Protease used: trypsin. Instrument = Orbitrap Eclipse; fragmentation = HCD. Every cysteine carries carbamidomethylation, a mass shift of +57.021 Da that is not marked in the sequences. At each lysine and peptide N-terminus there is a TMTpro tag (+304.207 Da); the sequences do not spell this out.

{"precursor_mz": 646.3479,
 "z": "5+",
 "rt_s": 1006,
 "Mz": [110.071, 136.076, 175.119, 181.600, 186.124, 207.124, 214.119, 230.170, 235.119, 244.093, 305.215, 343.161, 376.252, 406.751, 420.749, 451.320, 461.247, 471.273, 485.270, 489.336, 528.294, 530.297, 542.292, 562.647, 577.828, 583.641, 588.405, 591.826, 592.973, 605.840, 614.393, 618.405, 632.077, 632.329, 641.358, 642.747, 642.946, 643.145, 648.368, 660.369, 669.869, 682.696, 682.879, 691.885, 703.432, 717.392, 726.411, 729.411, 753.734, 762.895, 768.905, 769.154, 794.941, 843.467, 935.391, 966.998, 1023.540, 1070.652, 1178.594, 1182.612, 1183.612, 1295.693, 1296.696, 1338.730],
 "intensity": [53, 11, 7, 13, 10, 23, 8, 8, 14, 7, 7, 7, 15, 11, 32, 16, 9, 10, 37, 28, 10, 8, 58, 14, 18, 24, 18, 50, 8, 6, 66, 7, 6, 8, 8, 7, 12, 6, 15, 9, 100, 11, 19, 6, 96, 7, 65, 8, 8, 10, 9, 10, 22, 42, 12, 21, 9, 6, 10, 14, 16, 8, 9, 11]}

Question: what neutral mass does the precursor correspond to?
Applying (m/z − 1.00728) × 5 yields 3226.703 Da.

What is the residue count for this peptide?
Its length is 24 residues.

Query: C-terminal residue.
Arginine (R)

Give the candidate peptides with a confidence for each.
ALVDHENVISCPHLGASTKEAQSR
Chance of being right: 99%

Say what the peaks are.
y10²⁺ = 669.869, b4 = 703.432, y11²⁺ = 726.411, b7²⁺ = 542.292, immonium H = 110.071, b8²⁺ = 591.826, y13²⁺ = 843.467, b6²⁺ = 485.270, b5²⁺ = 420.749, b2 = 489.336, int(PH-CO) = 207.124, y12²⁺ = 794.941, y15²⁺ = 966.998, b10-H2O²⁺ = 682.879, b3 = 588.405, b1 = 376.252, b9²⁺ = 648.368, int(PH) = 235.119, y13³⁺ = 562.647, precursor-NH3⁵⁺ = 642.946, y16³⁺ = 682.696, y10 = 1338.730, b11-H2O²⁺ = 762.895, int(NV-CO) = 186.124, y4 = 461.247, y16²⁺ = 1023.540, y12³⁺ = 530.297, y9²⁺ = 641.358, y18³⁺ = 753.734, b13³⁺ = 592.973, int(NV) = 214.119, y1 = 175.119, int(EN) = 244.093, precursor-H2O⁵⁺ = 642.747, int(ENV) = 343.161, cleaved tag = 305.215, b10²⁺ = 691.885, y8²⁺ = 605.840, precursor-NH3⁵⁺ M+1 = 643.145

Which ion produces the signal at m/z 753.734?
m/z 753.734 is labelled y18³⁺, which refers to the last 18 residues (NVISCPHLGASTKEAQSR), charge 3+.

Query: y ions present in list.
y1, y4, y8, y9, y10, y11, y12, y13, y15, y16 and y18.

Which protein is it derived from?
D-3-phosphoglycerate dehydrogenase (Phgdh, Q61753), residues 271 to 294.

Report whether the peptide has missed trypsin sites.
Missed cleavages: 1; C-terminal to K19.